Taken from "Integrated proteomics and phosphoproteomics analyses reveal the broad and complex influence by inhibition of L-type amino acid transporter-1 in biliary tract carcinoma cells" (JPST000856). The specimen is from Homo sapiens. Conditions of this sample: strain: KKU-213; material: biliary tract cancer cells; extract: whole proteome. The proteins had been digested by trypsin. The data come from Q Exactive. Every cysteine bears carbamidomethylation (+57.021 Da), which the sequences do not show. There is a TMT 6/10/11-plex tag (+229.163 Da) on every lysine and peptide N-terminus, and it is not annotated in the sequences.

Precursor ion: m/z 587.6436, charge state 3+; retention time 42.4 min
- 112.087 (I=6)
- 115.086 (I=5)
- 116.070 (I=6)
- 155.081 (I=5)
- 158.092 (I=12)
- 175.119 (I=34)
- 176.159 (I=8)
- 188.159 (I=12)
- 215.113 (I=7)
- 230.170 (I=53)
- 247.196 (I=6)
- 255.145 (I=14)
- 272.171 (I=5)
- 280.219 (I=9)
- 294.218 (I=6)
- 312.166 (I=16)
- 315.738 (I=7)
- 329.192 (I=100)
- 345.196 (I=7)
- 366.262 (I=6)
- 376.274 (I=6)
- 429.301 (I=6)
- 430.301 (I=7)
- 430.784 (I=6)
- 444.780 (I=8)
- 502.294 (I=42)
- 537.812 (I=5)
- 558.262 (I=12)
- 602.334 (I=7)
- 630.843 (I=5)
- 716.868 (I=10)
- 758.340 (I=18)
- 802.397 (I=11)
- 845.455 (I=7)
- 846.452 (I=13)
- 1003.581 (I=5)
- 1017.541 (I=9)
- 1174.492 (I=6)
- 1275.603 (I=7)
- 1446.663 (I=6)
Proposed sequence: KATEDAEGGDGPR, 99%
Formula: C67[13C]8H123N19[15N]2O27
Explained intensity: 71%
Cleavages seen: 9 of 12
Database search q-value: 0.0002
From protein: Arginine/serine-rich protein PNISR (PNISR, Q8TF01)
Protein positions: 269-281
Neutral mass: 1759.909 Da
Ions assigned:
y(1) 175.12
y(2) 272.17
y(3) 329.19
y(6) 558.26
y(8) 758.34
y(12) 1174.49
b(1)^2 294.22
b(4)^2 444.78
b(5) 1003.58
b(5)^2 502.29
b(6)^2 537.81
b(7)^2 602.33
b(8)^2 630.84
b(10)^2 716.87
y(1)-NH3 158.09
y(2)-NH3 255.15
y(3)-NH3 312.17
int GP 155.08
R-NH3 immonium 112.09
cleaved tag 230.17